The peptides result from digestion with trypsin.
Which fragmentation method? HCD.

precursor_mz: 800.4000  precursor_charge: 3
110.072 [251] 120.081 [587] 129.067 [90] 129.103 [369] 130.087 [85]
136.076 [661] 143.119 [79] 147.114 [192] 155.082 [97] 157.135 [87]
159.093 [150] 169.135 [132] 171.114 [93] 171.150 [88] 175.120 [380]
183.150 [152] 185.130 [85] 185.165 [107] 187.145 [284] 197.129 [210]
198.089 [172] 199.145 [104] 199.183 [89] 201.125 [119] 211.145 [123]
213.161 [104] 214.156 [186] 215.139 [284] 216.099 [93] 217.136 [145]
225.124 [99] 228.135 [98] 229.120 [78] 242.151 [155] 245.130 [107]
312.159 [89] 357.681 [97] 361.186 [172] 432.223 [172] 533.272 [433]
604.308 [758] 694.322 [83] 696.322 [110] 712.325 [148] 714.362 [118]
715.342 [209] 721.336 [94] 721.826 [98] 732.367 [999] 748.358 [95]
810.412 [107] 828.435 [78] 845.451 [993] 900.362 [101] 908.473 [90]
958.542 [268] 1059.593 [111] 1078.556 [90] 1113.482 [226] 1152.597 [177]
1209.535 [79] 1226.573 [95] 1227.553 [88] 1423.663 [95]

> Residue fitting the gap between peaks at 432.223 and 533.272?
Measured gap 101.049 versus residue mass 101.048: a match to threonine (T).

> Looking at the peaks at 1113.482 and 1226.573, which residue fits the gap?
A difference of 113.091 is observed; it matches leucine or isoleucine (L/I), residue mass 113.084.

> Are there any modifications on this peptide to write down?
Negative.

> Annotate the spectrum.
175.120 y1 +R, 361.186 y3 +GE, 432.223 y4 +A, 533.272 y5 +T, 604.308 y6 +A, 732.367 y7 +Q, 845.451 y8 +L, 958.542 y9 +L, 1059.593 y10 +T, 215.139 b2 +LT, 748.358 b7, 1113.482 b10 +SYD, 1226.573 b11 +L, 714.362 y7-H2O, 715.342 y7-NH3, 357.681 y7-H2O++, 828.435 y8-NH3, 197.129 b2-H2O, 312.159 b3-H2O, 1423.663 b13-H2O, 187.145 a2, 129.067 int AG, 155.082 int GP, 198.089 int NT-H2O, 201.125 int DL-CO, 214.156 int LQ-CO, 216.099 int NT, 228.135 int LN, 229.120 int DL, 242.151 int LQ, 136.076 Y immonium

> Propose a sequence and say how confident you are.
LTDGPYTSYDLNTLLQATAGER
Conf.: 90%

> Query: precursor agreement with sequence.
m/z calculated: 800.3957. Resulting error: +5.4 ppm.

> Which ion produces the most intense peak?
What appears at m/z 732.367 is y7, namely the last 7 residues (QATAGER), charge 1+.